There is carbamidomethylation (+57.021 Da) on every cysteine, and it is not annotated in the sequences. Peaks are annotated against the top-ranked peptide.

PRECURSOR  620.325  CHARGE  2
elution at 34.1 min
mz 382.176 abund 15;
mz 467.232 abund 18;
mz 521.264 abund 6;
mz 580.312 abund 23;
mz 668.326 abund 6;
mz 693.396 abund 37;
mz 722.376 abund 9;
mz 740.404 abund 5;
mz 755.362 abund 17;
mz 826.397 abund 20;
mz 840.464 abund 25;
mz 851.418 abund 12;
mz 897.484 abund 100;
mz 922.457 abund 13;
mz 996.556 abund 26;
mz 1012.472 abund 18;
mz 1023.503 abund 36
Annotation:
y3 +YER: 467.232
y4 +L: 580.312
y5 +L: 693.396
y6 +F: 840.464
y7 +G: 897.484
y8 +V: 996.556
b4-H2O: 382.176
Match: ENVGFLLYER (99%)
Modifications: none; Matched intensity: 63%; Backbone bonds with an ion: 6 of 9; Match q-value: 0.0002; Residues the ladder does not order: E1-N2, Y8-R10

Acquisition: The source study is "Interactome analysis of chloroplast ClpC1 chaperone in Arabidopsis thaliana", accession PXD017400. Derived from Arabidopsis thaliana. Strep-Tactin XT affinity purification, SDS-PAGE, 6 gel slices per lane, in-gel trypsin digestion, nanoLC C18 100 min gradient, Q Exactive data-dependent MS/MS. Sample details: material: rosette leaf, StrepTactin affinity eluate. Protein digestion was performed with trypsin. Note that the instrument was Q Exactive.